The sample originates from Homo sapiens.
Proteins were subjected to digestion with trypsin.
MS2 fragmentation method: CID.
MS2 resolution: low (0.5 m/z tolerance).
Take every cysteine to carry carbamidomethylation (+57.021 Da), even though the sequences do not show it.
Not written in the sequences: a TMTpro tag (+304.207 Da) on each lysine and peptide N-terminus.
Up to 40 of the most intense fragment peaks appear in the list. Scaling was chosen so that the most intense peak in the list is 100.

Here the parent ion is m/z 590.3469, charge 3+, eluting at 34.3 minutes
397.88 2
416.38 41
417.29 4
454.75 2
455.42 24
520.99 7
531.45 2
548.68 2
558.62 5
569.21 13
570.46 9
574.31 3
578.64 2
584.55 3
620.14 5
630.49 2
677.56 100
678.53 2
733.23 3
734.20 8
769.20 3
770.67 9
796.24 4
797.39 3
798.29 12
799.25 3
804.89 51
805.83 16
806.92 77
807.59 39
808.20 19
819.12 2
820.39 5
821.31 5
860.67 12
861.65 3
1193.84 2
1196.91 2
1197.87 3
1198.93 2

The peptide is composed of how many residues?
Residue count: 10.

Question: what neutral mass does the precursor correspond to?
M = (m/z − 1.00728) × 3 = 1768.019 Da.

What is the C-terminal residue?
R (arginine).

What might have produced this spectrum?
GKDMVVDIQR
Estimated confidence: 99%

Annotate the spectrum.
b2^2 at 397.88 | y3 at 416.38 | y3 13C at 417.29 | b3^2 at 455.42 | b4^2 at 520.99 | y4 at 531.45 | p-H2O^3 at 584.55 | b6^2 at 620.14 | y5 at 630.49 | b7^2 at 677.56 | b8^2 at 734.20 | b9^2 at 798.29 | y7 at 860.67 | y7 13C at 861.65

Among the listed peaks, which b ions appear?
b2, b3, b4, b6, b7, b8 and b9.

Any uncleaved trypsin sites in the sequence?
1 (after K2).